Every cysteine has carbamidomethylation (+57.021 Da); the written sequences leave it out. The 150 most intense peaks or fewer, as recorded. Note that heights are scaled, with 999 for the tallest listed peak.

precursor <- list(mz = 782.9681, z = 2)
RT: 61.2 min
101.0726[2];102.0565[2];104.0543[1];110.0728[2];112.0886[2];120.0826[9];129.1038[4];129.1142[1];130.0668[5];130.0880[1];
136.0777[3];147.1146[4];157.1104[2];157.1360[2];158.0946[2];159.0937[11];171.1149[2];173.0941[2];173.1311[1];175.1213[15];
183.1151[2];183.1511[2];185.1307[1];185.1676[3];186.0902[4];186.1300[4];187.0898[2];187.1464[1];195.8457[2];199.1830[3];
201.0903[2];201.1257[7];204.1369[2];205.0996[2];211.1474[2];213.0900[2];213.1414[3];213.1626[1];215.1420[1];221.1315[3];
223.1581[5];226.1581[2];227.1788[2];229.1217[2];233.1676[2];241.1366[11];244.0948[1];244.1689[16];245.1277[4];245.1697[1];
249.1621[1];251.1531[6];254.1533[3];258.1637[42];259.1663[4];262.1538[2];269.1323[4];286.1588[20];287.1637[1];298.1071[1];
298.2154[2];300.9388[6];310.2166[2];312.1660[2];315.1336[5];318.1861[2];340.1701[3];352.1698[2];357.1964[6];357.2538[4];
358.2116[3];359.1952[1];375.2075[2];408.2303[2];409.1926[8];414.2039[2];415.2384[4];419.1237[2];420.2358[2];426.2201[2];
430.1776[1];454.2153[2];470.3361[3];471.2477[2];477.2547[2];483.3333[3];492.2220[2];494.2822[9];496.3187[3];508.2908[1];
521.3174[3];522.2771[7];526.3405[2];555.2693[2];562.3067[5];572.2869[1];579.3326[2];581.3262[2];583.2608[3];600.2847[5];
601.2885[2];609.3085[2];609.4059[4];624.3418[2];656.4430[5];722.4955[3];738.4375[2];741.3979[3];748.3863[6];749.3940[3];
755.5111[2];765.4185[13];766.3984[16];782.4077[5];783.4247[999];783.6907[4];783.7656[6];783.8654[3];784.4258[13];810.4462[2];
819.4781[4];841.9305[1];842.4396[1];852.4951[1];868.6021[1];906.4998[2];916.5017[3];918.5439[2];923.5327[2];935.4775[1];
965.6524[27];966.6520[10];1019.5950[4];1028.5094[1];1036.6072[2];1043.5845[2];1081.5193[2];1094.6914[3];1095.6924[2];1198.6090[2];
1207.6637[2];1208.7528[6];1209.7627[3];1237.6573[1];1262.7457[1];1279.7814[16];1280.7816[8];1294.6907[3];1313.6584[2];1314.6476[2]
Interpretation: WVANEPLVSVILPK (99%)
Modifications: none
Molecular formula: C75H121N17O19
Monoisotopic mass: 1563.9025 Da
Precursor mass error: +12.2 ppm
Bond coverage: 11 of 13
Protein: Aminotransferase (RAK27_05955, A0AAW9K0Z6)
Position in protein: 291-304
Protein's organism: Carnobacterium maltaromaticum
Residues the ladder does not order: W1-V2, S9-V10
Ions assigned: 102.0565 immonium E, 129.1038 y1-H2O, 130.0880 y1-NH3, 147.1146 y1, 159.0937 immonium W, 226.1581 y2-H2O, 244.1689 y2, 245.1697 y2+i, 258.1637 a2, 259.1663 a2+i, 286.1588 b2, 287.1637 b2+i, 310.2166 int(PLV), 315.1336 int(ANE), 357.1964 b3, 357.2538 y3, 414.2039 int(VANE), 454.2153 b4-NH3, 470.3361 y4, 483.3333 y9(2+), 496.3187 int(PLVSV), 572.2869 a5, 583.2608 b5-NH3, 600.2847 b5, 601.2885 b5+i, 609.4059 int(PLVSVI), 656.4430 y6, 755.5111 y7, 868.6021 y8, 965.6524 y9, 966.6520 y9+i, 1094.6914 y10, 1095.6924 y10+i, 1262.7457 y12-NH3, 1279.7814 y12, 1280.7816 y12+i
Probable co-eluting peptide: ASISGMTVAQVLGFGK (2+, m/z 783.43): 204.1369 y2, 359.1952 b4, 408.2303 y4, 521.3174 y5, 819.4781 y8, 1019.5950 y10, 1207.6637 y12, 1294.6907 y13

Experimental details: Recorded for this sample: material: bacterial cells; medium: meat simulation medium; time: exponential growth phase. Enzyme: trypsin. For these measurements the instrument was Q Exactive HF-X and fragmentation was done by HCD.